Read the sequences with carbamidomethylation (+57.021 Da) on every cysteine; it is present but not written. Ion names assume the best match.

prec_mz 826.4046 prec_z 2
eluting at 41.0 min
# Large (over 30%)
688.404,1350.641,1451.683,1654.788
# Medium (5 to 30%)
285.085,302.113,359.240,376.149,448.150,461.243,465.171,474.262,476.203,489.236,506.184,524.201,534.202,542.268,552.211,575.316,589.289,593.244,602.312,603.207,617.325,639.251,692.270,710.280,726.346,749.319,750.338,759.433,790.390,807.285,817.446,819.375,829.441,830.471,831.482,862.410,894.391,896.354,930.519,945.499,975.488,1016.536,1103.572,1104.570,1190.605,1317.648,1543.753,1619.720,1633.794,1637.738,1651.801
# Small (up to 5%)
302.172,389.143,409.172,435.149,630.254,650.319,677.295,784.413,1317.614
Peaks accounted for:
* 302.172 = b3
* 376.149 = internal PDY
* 476.203 = y4
* 489.236 = internal PDYL
* 589.289 = y5
* 726.346 = y12^2
* 749.319 = y6
* 790.390 = b7
* 862.410 = y7
* 975.488 = y8
* 1350.641 = y11
* 1451.683 = y12
* 1651.801 = parent
Sequence: SITPDYLICLEDGR
ID confidence: 99%
Modifications: only the fixed ones
Chemical formula: C71H114N18O25S
Backbone bonds with an ion: 7 of 13
From protein: ROS/MUCR transcriptional regulator MucR2 (mucR2, A0A0H3C684)
Residues: 64-77
Species: Caulobacter vibrioides
Precursor neutral mass: 1650.795 Da

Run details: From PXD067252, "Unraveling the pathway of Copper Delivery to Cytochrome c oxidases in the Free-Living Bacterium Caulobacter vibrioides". The sample is from Caulobacter vibrioides NA1000. Cleavage enzyme: trypsin. The instrument was timsTOF Pro.